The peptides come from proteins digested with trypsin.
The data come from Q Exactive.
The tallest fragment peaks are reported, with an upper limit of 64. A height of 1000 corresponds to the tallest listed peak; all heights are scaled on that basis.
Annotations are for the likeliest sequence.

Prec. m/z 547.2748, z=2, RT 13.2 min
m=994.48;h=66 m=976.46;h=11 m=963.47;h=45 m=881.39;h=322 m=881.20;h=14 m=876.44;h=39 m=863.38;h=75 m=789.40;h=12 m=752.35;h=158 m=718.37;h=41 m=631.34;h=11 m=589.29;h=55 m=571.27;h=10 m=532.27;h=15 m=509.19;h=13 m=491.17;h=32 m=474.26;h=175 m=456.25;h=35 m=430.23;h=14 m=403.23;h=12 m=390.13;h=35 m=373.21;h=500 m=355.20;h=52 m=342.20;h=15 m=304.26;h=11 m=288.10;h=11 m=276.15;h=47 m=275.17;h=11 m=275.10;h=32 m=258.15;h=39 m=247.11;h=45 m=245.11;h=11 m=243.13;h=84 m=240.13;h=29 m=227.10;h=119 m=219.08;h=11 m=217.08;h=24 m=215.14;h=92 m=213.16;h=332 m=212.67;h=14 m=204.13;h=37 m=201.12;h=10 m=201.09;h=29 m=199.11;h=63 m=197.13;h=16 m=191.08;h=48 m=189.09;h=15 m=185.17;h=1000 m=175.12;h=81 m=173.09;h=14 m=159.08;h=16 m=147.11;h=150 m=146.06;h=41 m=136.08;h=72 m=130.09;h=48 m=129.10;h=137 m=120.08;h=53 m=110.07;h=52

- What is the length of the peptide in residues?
  9 amino acid residues.

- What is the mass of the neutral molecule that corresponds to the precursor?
  1092.535 Da; that is (m/z − 1.00728) times 2.

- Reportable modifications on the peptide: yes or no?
  None.

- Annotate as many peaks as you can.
  129.10 (y1-H2O); 130.09 (y1-NH3); 136.08 (immonium Y); 147.11 (y1); 185.17 (a2); 189.09 (int DT-CO); 199.11 (int TP); 213.16 (b2); 215.14 (int LE-CO); 217.08 (int DT); 227.10 (int PE); 243.13 (int LE); 258.15 (y2-H2O); 276.15 (y2); 342.20 (b3); 355.20 (y3-H2O); 373.21 (y3); 456.25 (y4-H2O); 474.26 (y4); 509.19 (int EYDT); 571.27 (y5-H2O); 589.29 (y5); 752.35 (y6); 863.38 (y7-H2O); 881.39 (y7); 976.46 (y8-H2O); 994.48 (y8)

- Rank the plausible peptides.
  VLEYDTPEK, probability 0.99

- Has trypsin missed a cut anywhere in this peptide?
  Count: 0.